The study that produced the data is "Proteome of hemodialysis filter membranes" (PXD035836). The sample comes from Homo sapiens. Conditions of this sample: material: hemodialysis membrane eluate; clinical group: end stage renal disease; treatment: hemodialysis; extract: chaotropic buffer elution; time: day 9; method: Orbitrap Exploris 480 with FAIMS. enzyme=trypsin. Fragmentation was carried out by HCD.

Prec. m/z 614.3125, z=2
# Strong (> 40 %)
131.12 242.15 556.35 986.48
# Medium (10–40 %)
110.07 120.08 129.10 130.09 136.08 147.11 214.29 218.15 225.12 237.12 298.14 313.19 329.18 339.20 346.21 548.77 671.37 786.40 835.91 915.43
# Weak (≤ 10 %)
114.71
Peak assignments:
147.11: y1 +K
218.15: y2 +A
346.21: y3 +Q
556.35: y5 +PL
671.37: y6 +D
786.40: y7 +D
915.43: y8 +E
986.48: y9 +A
242.15: b2 +LQ
313.19: b3 +A
129.10: y1-18
130.09: y1-17
329.18: y3-17
548.77: y10-18(2+)
225.12: b2-17
339.20: PLQ internal
Call: LQAEDDPLQAK
Confidence: almost certain
PTMs: none | Molecular formula: C52H86N14O20 | Precursor mass error: -3.1 ppm | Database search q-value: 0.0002 | From protein: Defensin-6 (DEFA6, Q01524) | Position in protein: 22-32 | Protein's organism: Homo sapiens | Neutral mass: 1226.610 Da | Cleavage: one end was not made by the enzyme | Order not fixed by the main ion series: L1-Q2, P7-L8